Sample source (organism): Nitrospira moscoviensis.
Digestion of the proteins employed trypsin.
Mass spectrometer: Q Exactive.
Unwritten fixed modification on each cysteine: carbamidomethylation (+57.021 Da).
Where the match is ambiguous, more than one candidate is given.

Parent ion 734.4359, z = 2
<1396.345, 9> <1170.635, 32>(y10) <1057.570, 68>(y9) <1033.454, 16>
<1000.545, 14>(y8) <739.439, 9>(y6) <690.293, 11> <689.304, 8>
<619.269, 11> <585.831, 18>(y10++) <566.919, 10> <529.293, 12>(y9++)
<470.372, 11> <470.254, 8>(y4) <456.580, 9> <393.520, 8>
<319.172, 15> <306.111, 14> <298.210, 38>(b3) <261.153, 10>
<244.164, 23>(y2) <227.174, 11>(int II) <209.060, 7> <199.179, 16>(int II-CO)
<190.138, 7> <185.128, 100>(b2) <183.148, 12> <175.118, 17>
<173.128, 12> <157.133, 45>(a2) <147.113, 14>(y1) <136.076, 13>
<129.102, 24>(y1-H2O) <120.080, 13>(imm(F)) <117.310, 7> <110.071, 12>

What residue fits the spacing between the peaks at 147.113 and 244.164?
With a residue mass of 97.053, proline (P) matches the gap of 97.051.

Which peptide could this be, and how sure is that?
AIIIGFNIRPEPK
Estimated probability: 99%

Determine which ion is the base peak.
m/z 185.128 is identified as b2, representing the first 2 residues (AI), charge 1+.

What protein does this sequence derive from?
Translation initiation factor IF-2 (infB, A0A0K2GJQ7), residues 689 to 701.

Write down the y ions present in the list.
y1, y2, y4, y6, y8, y9 and y10.

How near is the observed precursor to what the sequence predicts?
The calculated m/z is 734.4377, so the error is -2.5 ppm.